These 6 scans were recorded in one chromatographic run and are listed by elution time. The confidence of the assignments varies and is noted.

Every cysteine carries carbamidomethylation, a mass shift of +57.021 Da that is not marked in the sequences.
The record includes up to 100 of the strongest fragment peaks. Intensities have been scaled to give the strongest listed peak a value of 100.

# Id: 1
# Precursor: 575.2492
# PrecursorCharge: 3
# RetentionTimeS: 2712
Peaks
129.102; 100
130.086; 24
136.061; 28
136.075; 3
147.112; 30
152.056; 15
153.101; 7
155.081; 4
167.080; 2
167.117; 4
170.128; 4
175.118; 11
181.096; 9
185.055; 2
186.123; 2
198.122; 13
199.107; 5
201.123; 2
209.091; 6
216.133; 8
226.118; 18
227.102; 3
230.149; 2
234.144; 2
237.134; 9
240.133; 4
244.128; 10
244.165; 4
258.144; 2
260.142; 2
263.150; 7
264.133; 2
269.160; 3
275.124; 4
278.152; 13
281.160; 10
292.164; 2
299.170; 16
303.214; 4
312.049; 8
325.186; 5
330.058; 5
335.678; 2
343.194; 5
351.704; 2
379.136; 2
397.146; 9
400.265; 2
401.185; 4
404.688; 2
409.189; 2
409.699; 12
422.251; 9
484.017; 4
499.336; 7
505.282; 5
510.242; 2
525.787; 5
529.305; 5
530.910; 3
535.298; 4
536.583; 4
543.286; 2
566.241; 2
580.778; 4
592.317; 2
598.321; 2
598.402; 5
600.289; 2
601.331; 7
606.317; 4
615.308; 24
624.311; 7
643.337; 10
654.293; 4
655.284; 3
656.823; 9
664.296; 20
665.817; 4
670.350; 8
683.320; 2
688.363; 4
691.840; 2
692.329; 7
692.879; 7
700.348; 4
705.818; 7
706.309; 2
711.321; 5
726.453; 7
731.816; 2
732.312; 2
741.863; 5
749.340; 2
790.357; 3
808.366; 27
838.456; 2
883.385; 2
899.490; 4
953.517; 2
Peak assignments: y_1-H2O 129.102 | y_1-NH3 130.086 | y_1 147.112 | b_2-H2O 198.122 | b_2-NH3 199.107 | b_2 216.133 | y_2-H2O 260.142 | y_2 278.152 | b_3-H3PO4 299.170 | b_3-H2O 379.136 | b_3 397.146 | y_8++ 404.688 | y_3 409.189 | b_7-H3PO4++ 409.699 | y_4 510.242 | y_10++ 566.241 | y_12-H3PO4++ 615.308 | y_6 654.293 | y_12-H2O++ 655.284 | y_12++ 664.296 | y_13-H3PO4++ 705.818 | y_7 711.321 | y_14-H3PO4++ 749.340 | y_8-H2O 790.357 | y_8 808.366
Top candidate: KST(+79.97)PVRS(+79.97)PGGSTMMK (confidence 99%)
Precursor error: +1.3 ppm
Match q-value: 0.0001

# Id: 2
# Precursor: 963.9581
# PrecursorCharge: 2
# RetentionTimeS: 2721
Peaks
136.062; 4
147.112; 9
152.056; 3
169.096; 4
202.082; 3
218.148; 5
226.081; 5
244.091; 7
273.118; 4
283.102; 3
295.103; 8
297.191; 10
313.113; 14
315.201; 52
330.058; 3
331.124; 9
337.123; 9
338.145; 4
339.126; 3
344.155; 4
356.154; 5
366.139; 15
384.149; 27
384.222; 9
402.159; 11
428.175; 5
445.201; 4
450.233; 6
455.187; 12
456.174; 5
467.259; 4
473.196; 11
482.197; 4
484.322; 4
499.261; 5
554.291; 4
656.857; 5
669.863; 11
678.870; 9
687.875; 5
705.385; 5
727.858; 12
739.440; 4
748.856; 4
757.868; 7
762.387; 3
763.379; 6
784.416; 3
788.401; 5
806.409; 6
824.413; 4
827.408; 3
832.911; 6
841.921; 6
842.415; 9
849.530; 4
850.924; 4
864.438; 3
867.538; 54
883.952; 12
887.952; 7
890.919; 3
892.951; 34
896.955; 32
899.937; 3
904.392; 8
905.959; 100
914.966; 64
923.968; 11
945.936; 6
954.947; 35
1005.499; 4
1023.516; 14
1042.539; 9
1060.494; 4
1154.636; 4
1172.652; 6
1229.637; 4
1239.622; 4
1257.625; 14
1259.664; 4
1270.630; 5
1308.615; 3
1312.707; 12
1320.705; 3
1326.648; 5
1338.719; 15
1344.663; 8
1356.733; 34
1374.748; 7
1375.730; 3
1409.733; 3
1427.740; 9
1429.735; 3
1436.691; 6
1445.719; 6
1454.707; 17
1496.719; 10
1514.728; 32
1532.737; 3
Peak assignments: y_1 147.112 | internal AP 169.096 | internal NS 202.082 | y_2 218.148 | b_2-H2O 226.081 | b_2 244.091 | internal NSA 273.118 | y_3-H2O 297.191 | b_3-H2O 313.113 | y_3 315.201 | b_3 331.124 | internal NSAA 344.155 | b_4-H2O 384.149 | y_4-H3PO4 384.222 | b_4 402.159 | a_5 445.201 | b_5-H2O 455.187 | b_5-NH3 456.174 | b_5 473.196 | y_4 482.197 | y_13-H3PO4++ 678.870 | y_13++ 727.858 | b_15-H3PO4++ 757.868 | y_14++ 763.379 | y_8-H3PO4 806.409 | b_17-H3PO4++ 841.921 | y_16++ 842.415 | y_8 904.392 | prec-H3PO4++ 914.966 | prec-H2O++ 954.947 | b_10-H2O 1005.499 | b_10 1023.516 | y_9 1060.494 | y_11-H3PO4 1172.652 | a_12 1229.637 | b_12-H2O 1239.622 | b_12 1257.625 | y_12-H3PO4 1259.664 | y_11 1270.630 | b_13-H2O 1326.648 | b_13 1344.663 | y_13-H3PO4 1356.733 | y_13-H2O 1436.691 | b_14 1445.719 | y_13 1454.707 | b_15-H3PO4 1514.728
Top candidate: ENSAAPSPIRPHSTS(+79.97)PAK (confidence 99%)
Precursor error: +1.0 ppm
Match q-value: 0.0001

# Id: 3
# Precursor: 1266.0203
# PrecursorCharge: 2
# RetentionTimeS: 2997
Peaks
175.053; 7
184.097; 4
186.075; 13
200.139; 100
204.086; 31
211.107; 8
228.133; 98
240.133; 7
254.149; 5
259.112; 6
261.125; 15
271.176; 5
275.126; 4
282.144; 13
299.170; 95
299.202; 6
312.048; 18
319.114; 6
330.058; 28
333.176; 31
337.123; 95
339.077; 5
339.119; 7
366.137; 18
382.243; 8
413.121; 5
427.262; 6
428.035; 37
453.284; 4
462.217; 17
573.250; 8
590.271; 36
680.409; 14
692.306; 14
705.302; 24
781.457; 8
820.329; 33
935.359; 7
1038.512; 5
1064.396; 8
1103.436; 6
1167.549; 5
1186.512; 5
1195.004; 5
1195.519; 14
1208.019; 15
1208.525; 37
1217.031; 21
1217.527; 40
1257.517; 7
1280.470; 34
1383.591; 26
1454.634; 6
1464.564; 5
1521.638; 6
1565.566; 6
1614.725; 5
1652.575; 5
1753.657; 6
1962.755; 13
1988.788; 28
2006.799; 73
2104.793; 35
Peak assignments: a_2 200.139 | b_2-NH3 211.107 | b_2 228.133 | internal PGV 254.149 | a_3 271.176 | b_3-NH3 282.144 | b_3 299.170 | y_3 333.176 | internal KPGV 382.243 | b_4 427.262 | y_4 462.217 | y_5-NH3 573.250 | y_5 590.271 | b_7 680.409 | y_6 705.302 | b_8 781.457 | y_7 820.329 | y_8 935.359 | y_9 1064.396 | prec-H3PO4++ 1217.031 | prec-H3PO4++ isotope 1217.527 | y_11 1280.470 | y_14-H3PO4 1565.566 | y_16-H3PO4 1753.657 | y_19-H3PO4 2006.799
Top candidate: NLAKPGVTSTS(+79.97)DSEEDDDQEGEK (confidence 50%); alternatively NLAKPGVTS(+79.97)TSDSEEDDDQEGEK (confidence 25%); alternatively NLAKPGVTST(+79.97)SDSEEDDDQEGEK (confidence 20%)

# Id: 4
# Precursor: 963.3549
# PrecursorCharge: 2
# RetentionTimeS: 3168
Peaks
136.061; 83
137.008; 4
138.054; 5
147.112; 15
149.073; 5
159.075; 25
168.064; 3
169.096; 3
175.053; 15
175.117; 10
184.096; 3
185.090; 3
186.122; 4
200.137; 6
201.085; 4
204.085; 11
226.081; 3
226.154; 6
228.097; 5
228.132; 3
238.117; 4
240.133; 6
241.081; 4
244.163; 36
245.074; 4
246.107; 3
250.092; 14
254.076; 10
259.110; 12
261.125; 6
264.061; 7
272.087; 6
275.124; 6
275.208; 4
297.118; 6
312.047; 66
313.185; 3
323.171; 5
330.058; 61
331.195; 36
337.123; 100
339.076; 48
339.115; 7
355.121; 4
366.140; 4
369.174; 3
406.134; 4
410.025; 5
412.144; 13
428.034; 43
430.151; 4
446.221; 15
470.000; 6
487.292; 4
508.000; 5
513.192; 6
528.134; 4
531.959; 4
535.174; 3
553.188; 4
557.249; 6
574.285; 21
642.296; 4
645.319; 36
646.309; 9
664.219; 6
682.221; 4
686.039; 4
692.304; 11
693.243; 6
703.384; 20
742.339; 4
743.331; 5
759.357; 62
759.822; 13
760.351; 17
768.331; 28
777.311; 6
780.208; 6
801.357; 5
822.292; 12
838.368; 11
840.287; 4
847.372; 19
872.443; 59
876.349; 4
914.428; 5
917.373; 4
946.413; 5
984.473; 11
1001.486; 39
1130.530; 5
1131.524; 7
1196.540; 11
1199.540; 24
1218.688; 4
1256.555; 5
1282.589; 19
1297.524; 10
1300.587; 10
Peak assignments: y_1 147.112 | b_2 159.075 | y_2-H2O 226.154 | b_3-H2O 228.097 | y_2 244.163 | b_3 246.107 | y_3-H2O 313.185 | y_3 331.195 | b_5-H3PO4 430.151 | y_4 446.221 | b_5 528.134 | y_5-NH3 557.249 | y_5 574.285 | y_6 645.319 | y_7-NH3 742.339 | y_7 759.357 | y_8 872.443 | y_9-NH3 984.473 | y_9 1001.486 | y_10 1130.530 | y_10 isotope 1131.524 | y_11-H3PO4 1199.540 | y_11 1297.524 | y_12-H3PO4 1300.587
Top candidate: SASS(+79.97)DTS(+79.97)EELNAQDSPK (confidence 85%); alternatively SAS(+79.97)SDTS(+79.97)EELNAQDSPK (confidence 10%)
Precursor error: -1.2 ppm
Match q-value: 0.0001

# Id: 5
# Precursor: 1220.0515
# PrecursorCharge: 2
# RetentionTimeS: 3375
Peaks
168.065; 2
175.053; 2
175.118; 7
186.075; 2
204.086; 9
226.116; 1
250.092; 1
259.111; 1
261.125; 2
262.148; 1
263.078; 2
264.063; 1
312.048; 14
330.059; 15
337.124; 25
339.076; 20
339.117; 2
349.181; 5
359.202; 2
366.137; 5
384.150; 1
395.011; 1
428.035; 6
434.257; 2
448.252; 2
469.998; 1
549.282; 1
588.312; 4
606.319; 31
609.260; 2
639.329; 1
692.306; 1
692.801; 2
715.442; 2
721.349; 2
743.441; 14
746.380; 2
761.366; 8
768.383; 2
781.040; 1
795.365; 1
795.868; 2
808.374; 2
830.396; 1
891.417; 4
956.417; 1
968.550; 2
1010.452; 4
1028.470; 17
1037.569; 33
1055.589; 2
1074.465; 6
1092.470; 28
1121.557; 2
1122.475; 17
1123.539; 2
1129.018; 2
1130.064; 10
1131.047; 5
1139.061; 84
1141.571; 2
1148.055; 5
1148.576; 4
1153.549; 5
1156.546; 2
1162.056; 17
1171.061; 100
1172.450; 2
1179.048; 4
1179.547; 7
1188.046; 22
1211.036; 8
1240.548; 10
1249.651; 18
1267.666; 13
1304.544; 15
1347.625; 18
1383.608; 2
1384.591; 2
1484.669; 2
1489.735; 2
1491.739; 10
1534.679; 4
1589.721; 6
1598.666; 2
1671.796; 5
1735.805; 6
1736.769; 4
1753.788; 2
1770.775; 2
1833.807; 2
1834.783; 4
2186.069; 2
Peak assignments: y_1 175.118 | internal PQ 226.116 | y_2 262.148 | y_3 349.181 | y_4 448.252 | y_6-H2O 588.312 | y_6 606.319 | a_7 715.442 | y_7 721.349 | b_7 743.441 | y_8 808.374 | y_9-CH4SO 891.417 | b_9 968.550 | y_10-CH4SO 1028.470 | b_10-H3PO4 1037.569 | y_10-H2O 1074.465 | y_10 1092.470 | prec-H3PO4++ 1171.061 | prec-CH4SO++ 1188.046 | prec-H2O++ 1211.036 | y_12-CH4SO 1240.548 | b_12-H3PO4 1249.651 | y_12 1304.544 | b_12 1347.625 | b_13 1484.669 | y_15-H3PO4 1598.666 | b_16-H3PO4 1735.805 | b_16 1833.807 | y_16-H2O 1834.783
Top candidate: ILVSSSRPQS(+79.97)PDHM(+15.99)SDASVSSR (confidence 99%)
Precursor error: -0.5 ppm
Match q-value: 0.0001

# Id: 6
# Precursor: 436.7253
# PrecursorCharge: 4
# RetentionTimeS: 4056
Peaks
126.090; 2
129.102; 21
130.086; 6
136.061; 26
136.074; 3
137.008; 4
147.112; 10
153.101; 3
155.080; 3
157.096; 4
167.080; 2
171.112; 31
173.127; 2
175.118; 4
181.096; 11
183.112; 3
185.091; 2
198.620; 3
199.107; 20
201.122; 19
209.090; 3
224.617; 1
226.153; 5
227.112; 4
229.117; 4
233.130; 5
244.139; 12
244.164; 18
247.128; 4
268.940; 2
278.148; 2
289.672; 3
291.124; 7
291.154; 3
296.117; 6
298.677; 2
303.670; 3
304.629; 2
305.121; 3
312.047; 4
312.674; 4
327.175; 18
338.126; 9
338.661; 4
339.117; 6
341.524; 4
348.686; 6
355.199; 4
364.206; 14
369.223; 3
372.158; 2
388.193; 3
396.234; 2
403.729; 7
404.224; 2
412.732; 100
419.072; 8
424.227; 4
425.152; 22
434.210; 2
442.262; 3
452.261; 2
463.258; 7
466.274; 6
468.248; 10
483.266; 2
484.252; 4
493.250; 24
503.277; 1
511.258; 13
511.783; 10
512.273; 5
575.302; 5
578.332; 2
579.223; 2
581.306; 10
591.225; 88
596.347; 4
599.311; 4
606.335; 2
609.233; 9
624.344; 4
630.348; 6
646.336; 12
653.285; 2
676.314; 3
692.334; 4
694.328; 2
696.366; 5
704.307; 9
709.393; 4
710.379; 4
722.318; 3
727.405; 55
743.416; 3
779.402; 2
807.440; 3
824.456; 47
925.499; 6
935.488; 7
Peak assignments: y_1-H2O 129.102 | y_1-NH3 130.086 | y_1 147.112 | internal PS-CO 157.096 | internal PS-H2O 167.080 | internal PT-CO 171.112 | internal SL-CO 173.127 | internal PT-H2O 181.096 | internal SL-H2O 183.112 | internal PS 185.091 | internal PT 199.107 | internal SL 201.122 | y_2-H2O 226.153 | b_2-NH3 227.112 | b_2 244.139 | y_2 244.164 | b_5-H2O++ 296.117 | b_5++ 305.121 | b_6-H3PO4++ 312.674 | b_3-H3PO4 327.175 | y_9+++ 341.524 | y_3-H2O 355.199 | y_6++ 364.206 | y_7-H2O++ 403.729 | y_7++ 412.732 | b_4-H3PO4 424.227 | b_3 425.152 | internal PPTR 452.261 | y_8++ 463.258 | b_5-H3PO4 511.258 | y_9++ 511.783 | b_5-H2O 591.225 | b_5 609.233 | b_6-H3PO4 624.344 | y_5 630.348 | a_6 694.328 | b_6-H2O 704.307 | y_6-H2O 709.393 | y_6-NH3 710.379 | b_6 722.318 | y_6 727.405 | y_7 824.456 | y_8 925.499
Top candidate: SRT(+79.97)PSLPTPPTREPK (confidence 98%)
Precursor error: +0.3 ppm
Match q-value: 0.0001

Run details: The study covers Macaca mulatta and Rattus norvegicus. Enzymatic digestion was performed using trypsin. The spectra were recorded on Q Exactive.